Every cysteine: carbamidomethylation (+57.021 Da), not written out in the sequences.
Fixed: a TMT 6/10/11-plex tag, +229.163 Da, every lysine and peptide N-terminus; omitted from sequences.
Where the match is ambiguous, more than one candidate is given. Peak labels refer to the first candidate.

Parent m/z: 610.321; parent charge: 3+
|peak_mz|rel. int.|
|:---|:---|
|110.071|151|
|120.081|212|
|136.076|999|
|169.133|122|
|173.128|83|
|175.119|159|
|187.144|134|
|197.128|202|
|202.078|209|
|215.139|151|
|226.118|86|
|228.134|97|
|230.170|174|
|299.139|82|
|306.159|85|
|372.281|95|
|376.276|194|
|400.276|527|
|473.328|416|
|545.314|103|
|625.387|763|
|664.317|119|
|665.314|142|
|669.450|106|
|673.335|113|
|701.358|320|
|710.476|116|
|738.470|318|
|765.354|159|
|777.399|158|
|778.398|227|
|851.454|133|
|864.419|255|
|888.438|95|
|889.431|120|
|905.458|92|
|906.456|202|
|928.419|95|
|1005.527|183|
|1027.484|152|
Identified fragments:
136.076	imm. Y
175.119	y1
230.170	whole tag
372.281	a2
400.276	b2
625.387	b4
701.358	y7-64
710.476	a5
738.470	b5
765.354	y7
864.419	y8-64
928.419	y8
1027.484	y9-64
Best match: GIPQIYYGSEIGM[Oxidation]R
Estimated confidence: medium
Lower-ranked matches: GIPQLYYGSEIGM[Oxidation]R [very low]
Neutral mass: 1827.941 Da

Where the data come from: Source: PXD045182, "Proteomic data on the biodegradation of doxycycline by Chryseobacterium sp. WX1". The sample is from Chryseobacterium sp. P567. Cells lysed in 8 M urea/1% SDS with sonication, BCA quantified, reduced, alkylated, digested; peptides TMT-labelled, pooled, fractionated by high-pH C18 UPLC; fractions analysed on Orbitrap Exploris 480. The sample: strain: WX1; material: cells; time: 24 h; medium: doxycycline degradation medium. Proteins were digested with trypsin. The instrument in this experiment was Orbitrap Exploris 480; ions were fragmented by HCD.